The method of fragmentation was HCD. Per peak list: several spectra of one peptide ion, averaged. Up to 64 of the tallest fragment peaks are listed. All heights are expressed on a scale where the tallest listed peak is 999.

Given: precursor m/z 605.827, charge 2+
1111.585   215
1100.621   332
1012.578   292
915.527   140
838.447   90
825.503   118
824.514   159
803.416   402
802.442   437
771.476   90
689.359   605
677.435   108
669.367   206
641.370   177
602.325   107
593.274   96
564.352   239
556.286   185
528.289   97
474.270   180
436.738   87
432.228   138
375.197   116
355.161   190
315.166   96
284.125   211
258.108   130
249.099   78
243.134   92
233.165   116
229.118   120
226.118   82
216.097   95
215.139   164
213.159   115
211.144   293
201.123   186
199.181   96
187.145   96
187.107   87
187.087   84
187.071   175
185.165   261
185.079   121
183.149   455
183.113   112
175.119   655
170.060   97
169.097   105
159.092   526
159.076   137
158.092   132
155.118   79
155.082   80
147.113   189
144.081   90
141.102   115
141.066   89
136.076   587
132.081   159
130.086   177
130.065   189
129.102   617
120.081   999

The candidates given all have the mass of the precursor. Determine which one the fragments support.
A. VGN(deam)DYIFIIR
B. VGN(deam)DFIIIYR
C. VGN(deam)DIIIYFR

Selected: B, VGN(deam)DFIIIYR. Looking at matched b and y ions, we get 4 for A, 6 for B and 4 for C.

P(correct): 99%
Ion assignments:
mz,ion
120.081,immonium F
175.119,y1+
129.102,a2+
136.076,immonium Y
564.352,y4+
1111.585,y9+
556.286,y9++
824.514,y6+
158.092,y1-NH3+
677.435,y5+